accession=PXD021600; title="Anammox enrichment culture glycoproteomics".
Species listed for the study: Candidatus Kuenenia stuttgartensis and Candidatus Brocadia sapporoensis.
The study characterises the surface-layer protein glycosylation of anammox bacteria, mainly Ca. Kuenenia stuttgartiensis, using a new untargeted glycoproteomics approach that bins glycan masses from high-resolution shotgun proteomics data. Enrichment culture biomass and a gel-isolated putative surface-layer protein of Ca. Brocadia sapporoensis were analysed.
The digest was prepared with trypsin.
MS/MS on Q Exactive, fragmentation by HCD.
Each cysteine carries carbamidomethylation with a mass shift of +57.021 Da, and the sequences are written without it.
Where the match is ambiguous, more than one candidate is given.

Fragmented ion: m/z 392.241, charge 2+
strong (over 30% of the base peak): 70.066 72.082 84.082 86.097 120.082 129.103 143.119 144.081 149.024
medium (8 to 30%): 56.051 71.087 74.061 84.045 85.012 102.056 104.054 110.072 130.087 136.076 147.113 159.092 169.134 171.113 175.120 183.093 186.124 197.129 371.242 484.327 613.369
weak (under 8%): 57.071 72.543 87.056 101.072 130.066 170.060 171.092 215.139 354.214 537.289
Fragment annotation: 86.097 is immonium L/I | 143.119 is a2 | 72.082 is immonium V | 70.066 is immonium P | 171.113 is b2 | 175.120 is y1 | 371.242 is y3 | 102.056 is immonium E | 197.129 is int PV | 613.369 is y5 | 84.045 is immonium E-H2O | 484.327 is y4 | 169.134 is int PV-CO | 354.214 is y3-NH3
Ranking:
1. GLELPVR | 0.99
Modified residues: none
Molecular formula: C35H62N10O10
Theoretical neutral mass: 782.4650 Da
Matched intensity: 48%
Precursor neutral mass: 782.467 Da